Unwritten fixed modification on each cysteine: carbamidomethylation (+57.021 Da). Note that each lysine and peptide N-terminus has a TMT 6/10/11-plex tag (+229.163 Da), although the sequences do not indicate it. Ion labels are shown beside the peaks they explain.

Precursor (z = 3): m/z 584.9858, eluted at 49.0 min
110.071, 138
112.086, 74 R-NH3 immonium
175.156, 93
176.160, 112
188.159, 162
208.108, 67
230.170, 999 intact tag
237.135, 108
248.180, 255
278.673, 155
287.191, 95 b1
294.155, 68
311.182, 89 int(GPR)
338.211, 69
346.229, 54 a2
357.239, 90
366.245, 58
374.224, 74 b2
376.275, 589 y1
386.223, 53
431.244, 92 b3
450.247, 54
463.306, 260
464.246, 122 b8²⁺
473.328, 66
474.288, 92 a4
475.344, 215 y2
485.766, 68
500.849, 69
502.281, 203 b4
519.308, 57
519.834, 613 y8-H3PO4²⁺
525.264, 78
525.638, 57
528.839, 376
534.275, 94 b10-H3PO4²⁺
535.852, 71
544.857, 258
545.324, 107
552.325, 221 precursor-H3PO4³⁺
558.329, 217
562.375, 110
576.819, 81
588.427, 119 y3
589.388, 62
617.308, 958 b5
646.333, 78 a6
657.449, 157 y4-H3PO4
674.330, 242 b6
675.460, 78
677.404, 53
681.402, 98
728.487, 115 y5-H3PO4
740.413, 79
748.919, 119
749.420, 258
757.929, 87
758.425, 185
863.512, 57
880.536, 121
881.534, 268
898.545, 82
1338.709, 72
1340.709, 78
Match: GSGADGPRAS[+79.9663]LVK (prob. 99%)
Precursor mass error: +1.1 ppm; Explained intensity: 51%; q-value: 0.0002; Species: Homo sapiens; Measured neutral mass: 1751.936 Da

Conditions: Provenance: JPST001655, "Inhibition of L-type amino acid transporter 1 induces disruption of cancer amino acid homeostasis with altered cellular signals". Sample origin: Homo sapiens. Experimental condition: material: biliary tract cancer cells; strain: KKU-213; time: 30 min; extract: Fe(III)-IMAC phosphopeptide enrichment. Digestion protease: trypsin. MS/MS acquired on Q Exactive.